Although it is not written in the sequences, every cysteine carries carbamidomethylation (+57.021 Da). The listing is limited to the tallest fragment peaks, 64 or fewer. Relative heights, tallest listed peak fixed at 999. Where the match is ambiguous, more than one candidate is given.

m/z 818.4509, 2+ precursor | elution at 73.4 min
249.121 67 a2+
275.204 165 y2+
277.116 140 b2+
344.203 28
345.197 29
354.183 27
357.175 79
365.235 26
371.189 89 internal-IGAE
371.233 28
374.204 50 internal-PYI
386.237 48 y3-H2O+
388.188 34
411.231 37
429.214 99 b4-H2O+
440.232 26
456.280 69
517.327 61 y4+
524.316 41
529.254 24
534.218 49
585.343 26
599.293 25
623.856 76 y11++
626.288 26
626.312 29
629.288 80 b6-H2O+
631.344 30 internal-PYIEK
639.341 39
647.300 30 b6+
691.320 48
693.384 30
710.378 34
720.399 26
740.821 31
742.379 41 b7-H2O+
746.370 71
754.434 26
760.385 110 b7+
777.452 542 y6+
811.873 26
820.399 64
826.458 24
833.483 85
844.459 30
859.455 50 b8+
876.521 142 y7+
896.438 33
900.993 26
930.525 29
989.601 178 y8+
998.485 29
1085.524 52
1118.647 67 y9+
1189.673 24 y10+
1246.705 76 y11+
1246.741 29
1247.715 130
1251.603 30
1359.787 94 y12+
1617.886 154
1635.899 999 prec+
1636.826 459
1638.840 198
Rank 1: EFIGAELVPYIEKK (0.99)
Modified residues: none | Chemical formula: C78H122N16O22 | Matched intensity: 59% | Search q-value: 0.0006 | Protein: Alpha/beta hydrolase (SAMN05444388_10819, A0A1M5R5F9) | Precursor neutral mass: 1634.887 Da | Residues whose order the peaks leave open: E1-F2, P9-Y10, I11-E12

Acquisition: Sample: Flavobacterium johnsoniae. Sample details: medium: CYE medium. The peptides come from proteins digested with trypsin. Instrument of acquisition: timsTOF Pro.